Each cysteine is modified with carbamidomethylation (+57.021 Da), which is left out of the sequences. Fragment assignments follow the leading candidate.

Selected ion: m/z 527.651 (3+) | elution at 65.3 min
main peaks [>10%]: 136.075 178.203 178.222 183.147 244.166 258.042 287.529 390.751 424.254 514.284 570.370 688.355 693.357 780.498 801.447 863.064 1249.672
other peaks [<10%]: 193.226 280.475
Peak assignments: 244.166: y2; 390.751: y7++; 424.254: PLNV internal; 570.370: y5; 688.355: b6; 780.498: y7; 801.447: b7
Interpretation: ISSK[GG]TGIPLNVLPK (confidence 90%)
PTMs: a diglycine remnant of ubiquitin on K4
Theoretical neutral mass: 1579.9297 Da
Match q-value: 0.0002
Protein match: Protein LTV1 homolog (LTV1, Q96GA3)
Location: 378-391
Organism: Homo sapiens
Observed mass: 1579.931 Da
Order taken from the database: I1-G6, P8-L9, N10-L12, P13-K14

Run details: Sample from Homo sapiens. The sample: strain: HEK293T; material: cells; genotype: mysterin RING finger and RZ finger mutant (H4014N/H4509A) overexpression; extract: K-ε-GG ubiquitin remnant peptide enrichment. The digestion used trypsin. The instrument in this experiment was Orbitrap Fusion Lumos; ions were fragmented by HCD.